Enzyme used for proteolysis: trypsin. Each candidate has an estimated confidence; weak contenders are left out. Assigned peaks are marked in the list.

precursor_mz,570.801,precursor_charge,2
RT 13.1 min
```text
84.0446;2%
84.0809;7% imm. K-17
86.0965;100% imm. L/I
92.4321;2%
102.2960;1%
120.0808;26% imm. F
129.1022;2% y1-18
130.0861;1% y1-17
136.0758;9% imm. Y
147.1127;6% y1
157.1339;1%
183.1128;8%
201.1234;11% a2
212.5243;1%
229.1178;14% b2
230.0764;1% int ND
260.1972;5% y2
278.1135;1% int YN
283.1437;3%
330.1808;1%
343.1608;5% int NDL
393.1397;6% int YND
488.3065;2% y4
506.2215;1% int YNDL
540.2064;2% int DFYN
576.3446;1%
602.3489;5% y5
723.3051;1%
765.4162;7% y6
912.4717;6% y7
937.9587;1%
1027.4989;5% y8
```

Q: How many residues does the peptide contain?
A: The peptide has 9 residues.

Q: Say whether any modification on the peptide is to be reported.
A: No, none.

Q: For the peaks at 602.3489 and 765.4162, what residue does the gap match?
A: Measured gap 163.0673 versus residue mass 163.0633: a match to tyrosine (Y).

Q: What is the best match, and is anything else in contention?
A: IDFYNDLLK (prob. 0.99)

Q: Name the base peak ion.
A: At m/z 86.0965: imm. L/I, corresponding to the immonium ion of leucine or isoleucine.

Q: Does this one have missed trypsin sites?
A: The peptide contains none.

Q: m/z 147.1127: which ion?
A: Assignment for m/z 147.1127: y1, i.e. the last residue (K), charge 1+.